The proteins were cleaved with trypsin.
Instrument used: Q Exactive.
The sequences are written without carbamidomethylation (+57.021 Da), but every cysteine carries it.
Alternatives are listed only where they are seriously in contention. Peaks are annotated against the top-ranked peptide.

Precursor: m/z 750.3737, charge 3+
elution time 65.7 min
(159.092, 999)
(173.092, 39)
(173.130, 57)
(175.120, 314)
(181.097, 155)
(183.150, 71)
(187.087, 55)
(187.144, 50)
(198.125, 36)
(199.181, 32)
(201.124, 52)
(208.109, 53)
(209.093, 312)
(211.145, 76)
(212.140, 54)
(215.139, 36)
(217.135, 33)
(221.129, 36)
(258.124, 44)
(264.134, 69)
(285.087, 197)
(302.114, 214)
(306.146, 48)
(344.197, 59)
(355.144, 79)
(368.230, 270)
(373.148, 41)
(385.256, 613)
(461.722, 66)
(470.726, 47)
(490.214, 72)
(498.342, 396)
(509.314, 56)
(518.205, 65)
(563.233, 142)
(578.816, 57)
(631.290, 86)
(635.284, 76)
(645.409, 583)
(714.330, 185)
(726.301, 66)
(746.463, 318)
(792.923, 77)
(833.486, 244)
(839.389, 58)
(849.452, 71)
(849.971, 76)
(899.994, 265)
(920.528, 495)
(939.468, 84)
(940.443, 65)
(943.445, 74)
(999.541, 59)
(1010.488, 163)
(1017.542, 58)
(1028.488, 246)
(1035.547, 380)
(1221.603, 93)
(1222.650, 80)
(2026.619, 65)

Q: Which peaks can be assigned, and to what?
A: y1 at 175.120; y3 at 385.256; y4 at 498.342; y5 at 645.409; y6 at 746.463; y7 at 833.486; y8 at 920.528; y9 at 1035.547; b9 at 1028.488; y3-NH3 at 368.230; y9-H2O at 1017.542; b2-H2O at 208.109; b2-NH3 at 209.093; b3-NH3 at 306.146; b5-NH3 at 563.233; b6-NH3 at 726.301; b7-NH3 at 839.389; b9-H2O at 1010.488; a2 at 198.125; internal TA at 173.092; internal LP-CO at 183.150; internal LT-CO at 187.144; internal LP at 211.145; internal LT at 215.139; internal AW at 258.124; internal WD at 302.114; internal PPC at 355.144; internal PPCY at 518.205; internal PPCYL at 631.290; internal PCYLT at 635.284; imm(W) at 159.092

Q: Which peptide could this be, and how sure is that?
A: QPPPCYLTAWDSSTFLPLR
Match confidence: 99%

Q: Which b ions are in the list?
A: b9.

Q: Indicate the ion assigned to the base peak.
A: m/z 159.092 is imm(W): the immonium ion of tryptophan.

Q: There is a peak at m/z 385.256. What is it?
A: Peak m/z 385.256 -> y3: the last 3 residues (PLR), charge 1+.